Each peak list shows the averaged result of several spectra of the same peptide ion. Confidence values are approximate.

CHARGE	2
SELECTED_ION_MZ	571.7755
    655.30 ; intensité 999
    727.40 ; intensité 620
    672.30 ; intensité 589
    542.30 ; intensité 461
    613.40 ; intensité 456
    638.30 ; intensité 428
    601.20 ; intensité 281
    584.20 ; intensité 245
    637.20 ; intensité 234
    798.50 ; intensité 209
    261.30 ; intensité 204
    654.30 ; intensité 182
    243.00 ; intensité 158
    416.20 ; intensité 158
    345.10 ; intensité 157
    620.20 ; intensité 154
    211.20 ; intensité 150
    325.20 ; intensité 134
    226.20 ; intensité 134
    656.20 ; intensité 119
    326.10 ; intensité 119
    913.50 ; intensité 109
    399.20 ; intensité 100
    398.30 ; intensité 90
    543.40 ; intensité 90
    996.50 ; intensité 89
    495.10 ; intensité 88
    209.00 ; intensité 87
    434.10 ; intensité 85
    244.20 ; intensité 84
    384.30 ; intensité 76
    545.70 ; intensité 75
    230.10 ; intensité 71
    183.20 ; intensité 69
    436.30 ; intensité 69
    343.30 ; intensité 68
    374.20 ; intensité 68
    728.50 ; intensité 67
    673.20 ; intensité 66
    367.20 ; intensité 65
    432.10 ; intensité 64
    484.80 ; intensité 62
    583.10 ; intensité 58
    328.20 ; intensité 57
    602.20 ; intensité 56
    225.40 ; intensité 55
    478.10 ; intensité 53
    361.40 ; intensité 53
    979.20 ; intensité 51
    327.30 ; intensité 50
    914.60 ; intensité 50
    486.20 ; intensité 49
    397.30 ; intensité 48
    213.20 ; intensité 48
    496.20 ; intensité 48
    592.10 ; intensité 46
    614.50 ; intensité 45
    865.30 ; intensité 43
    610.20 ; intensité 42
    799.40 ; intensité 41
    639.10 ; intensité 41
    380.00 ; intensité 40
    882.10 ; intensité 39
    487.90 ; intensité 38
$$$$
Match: DNDANAAPLNK (confident, 99%)
Calculated mass: 1141.5364 Da
Matched intensity: 65%
Bond coverage: 9 of 10
Species: Schizosaccharomyces pombe
Order not shown by the fragments: D1-N2
What each peak is:
mz,ion
213.20,b(2)-NH3
230.10,b(2)
261.30,y(2)
328.20,b(3)-NH3
345.10,b(3)
374.20,y(3)
398.30,b(4)-H2O
399.20,b(4)-NH3
416.20,b(4)
542.30,y(5)
543.40,y(5) isotope
584.20,b(6)-NH3
601.20,b(6)
602.20,b(6) isotope
613.40,y(6)
614.50,y(6) isotope
654.30,b(7)-H2O
655.30,b(7)-NH3
656.20,b(7)-NH3 isotope
672.30,b(7)
673.20,b(7) isotope
727.40,y(7)
728.50,y(7) isotope
798.50,y(8)
799.40,y(8) isotope
865.30,b(9)-NH3
913.50,y(9)
914.60,y(9) isotope
996.50,b(10)

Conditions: This one is from Schizosaccharomyces pombe. Fragmentation by CID. Expect fragment mass errors of up to 0.5 m/z.